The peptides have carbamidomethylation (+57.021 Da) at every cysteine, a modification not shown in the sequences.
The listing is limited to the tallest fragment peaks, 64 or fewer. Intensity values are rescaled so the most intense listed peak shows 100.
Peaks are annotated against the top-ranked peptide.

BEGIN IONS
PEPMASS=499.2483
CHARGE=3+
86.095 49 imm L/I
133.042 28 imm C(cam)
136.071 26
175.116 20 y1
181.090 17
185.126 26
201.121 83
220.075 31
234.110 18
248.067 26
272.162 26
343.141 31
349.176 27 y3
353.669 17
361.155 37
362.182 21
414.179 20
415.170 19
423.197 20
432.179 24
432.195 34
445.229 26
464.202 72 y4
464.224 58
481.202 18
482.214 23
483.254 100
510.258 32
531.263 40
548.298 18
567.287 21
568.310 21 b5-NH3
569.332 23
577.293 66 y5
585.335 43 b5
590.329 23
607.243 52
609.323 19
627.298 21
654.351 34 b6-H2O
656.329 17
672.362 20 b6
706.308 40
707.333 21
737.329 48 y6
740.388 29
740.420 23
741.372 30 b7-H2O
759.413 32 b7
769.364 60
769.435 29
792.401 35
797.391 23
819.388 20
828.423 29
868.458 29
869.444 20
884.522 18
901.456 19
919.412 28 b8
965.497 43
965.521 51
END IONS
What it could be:
1. RLSLDSSCLDSSR, probability 90%
PTMs: only the fixed ones
Formula: C58H102N20O24S
Calculated mass: 1494.7097 Da
Intensity explained: 26%
Cleavages seen: 7 of 12
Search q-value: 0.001
Source protein: Poly(A) polymerase gamma (PAPOLG, Q9BWT3)
Location: 523-535
Order not fixed by the main ion series: R1-D5

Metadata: Species of origin: Homo sapiens. Experimental condition: material: induced pluripotent stem cells; strain: 32R1-P32. The digesting enzyme was trypsin. Instrument: TripleTOF 5600.